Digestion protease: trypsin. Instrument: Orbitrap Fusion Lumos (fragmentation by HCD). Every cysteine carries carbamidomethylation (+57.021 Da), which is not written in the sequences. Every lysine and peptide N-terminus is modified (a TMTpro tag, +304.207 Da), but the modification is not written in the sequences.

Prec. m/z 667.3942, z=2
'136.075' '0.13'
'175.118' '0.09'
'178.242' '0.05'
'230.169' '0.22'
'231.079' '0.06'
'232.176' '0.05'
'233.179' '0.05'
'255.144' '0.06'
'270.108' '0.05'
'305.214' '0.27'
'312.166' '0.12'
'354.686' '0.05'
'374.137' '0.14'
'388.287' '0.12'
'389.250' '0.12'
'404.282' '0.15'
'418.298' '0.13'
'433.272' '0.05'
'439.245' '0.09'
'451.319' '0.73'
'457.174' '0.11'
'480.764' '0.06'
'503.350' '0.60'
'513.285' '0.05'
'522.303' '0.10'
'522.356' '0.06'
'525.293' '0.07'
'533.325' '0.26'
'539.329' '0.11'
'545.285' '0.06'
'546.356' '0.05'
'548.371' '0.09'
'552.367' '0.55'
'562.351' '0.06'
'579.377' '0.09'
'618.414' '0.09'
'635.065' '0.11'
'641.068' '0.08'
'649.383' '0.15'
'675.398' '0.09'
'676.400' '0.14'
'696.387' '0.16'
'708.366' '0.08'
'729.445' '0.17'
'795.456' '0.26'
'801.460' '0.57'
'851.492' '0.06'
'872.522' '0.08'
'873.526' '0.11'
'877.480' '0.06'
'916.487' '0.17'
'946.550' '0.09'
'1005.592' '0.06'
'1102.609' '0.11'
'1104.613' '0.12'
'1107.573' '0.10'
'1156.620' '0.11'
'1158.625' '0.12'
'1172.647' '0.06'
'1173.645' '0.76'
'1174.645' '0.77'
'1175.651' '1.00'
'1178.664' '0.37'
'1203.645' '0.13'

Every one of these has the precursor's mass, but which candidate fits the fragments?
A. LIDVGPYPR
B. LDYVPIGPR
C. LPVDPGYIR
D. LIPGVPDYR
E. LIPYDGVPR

Answer: B
Looking at matched b and y ions, we get 3 for A, 9 for B, 4 for C, 3 for D and 3 for E.

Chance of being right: 0.99
What each peak is: 175.118 -> y_1, 539.329 -> y_5, 801.460 -> y_7, 916.487 -> y_8, 418.298 -> b_1, 533.325 -> b_2, 696.387 -> b_3, 795.456 -> b_4, 1005.592 -> b_6, 255.144 -> y_2-NH3, 312.166 -> y_3-NH3, 522.303 -> y_5-NH3, 136.075 -> immonium Y, 305.214 -> whole tag